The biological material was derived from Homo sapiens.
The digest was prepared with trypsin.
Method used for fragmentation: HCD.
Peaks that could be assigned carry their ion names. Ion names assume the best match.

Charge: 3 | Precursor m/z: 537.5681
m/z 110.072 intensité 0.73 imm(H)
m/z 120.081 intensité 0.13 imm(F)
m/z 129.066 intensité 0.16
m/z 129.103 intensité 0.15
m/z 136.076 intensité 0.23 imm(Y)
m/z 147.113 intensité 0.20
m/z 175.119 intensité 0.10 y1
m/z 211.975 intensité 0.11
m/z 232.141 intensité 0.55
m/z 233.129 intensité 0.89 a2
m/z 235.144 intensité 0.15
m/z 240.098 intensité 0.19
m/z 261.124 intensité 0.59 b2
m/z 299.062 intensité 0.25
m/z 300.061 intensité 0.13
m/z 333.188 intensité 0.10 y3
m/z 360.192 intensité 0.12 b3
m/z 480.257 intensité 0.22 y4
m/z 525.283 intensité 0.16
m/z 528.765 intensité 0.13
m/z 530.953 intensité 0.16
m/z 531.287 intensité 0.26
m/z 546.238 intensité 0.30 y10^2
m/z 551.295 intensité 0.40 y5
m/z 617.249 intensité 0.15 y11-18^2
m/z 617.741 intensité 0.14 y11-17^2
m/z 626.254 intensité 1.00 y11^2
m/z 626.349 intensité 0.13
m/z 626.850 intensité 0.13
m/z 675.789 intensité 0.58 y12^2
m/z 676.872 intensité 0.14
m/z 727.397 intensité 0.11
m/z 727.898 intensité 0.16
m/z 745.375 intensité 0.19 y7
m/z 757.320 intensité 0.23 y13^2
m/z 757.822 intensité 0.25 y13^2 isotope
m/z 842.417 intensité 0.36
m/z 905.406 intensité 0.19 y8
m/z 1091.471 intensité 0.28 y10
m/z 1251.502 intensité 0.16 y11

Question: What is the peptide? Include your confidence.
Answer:
1) PYVC[+57.0215]GEC[+57.0215]GHAFSAR: 0.99

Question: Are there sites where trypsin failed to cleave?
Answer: There are none.